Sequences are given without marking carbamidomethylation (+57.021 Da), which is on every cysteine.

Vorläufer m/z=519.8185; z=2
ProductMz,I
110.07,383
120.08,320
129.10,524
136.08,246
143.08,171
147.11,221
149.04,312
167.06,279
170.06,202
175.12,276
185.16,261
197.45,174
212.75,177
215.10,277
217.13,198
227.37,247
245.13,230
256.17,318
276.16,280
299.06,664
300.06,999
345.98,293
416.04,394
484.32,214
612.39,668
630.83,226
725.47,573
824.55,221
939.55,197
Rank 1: VDVIQVRPL (0.99)
Error: -0.8 ppm; Explained intensity: 23%; Protein match: Opsin-3 (OPN3, Q9H1Y3); Protein positions: 394-402; Observed mass: 1037.622 Da; Order not shown by the fragments: V6-L9
Ion assignments: 215.10 = b2, 484.32 = y4, 612.39 = y5, 725.47 = y6, 824.55 = y7, 939.55 = y8

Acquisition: The origin of the sample is Homo sapiens. Recorded for this sample: strain: ARPE-19; material: small extracellular vesicles. Peptides were produced with trypsin as the protease. The data come from Q Exactive HF.